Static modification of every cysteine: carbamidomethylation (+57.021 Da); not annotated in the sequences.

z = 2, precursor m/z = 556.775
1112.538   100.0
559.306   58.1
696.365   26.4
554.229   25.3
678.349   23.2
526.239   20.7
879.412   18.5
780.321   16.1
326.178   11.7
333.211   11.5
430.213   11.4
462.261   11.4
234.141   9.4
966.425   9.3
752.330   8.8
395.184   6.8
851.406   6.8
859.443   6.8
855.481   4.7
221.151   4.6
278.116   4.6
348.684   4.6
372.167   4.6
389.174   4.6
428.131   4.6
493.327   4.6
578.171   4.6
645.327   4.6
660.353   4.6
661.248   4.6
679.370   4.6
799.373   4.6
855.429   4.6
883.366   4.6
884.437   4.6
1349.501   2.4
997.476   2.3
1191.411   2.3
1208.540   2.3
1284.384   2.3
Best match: (pyro)-QAAYHPEVSK (99%)
Elemental formula: C50H73N13O16
Theoretical neutral mass: 1111.5298 Da
Share of listed intensity explained: 56%
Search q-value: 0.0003
Observed mass: 1111.535 Da
Peak assignments: 234.14: y2+, 333.21: y3+, 348.68: y6++, 372.17: internal AYH, 430.21: y7++, 462.26: y4+, 526.24: a5+, 554.23: b5+, 559.31: y5+, 678.35: y6-H2O+, 696.37: y6+, 752.33: a7+, 780.32: b7+, 859.44: y7+, 879.41: b8+, 966.43: b9+

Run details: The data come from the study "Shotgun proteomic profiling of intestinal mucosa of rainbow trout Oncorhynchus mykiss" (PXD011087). The sample was obtained from Oncorhynchus mykiss. The digest was prepared with trypsin. Acquisition was done on TripleTOF 5600.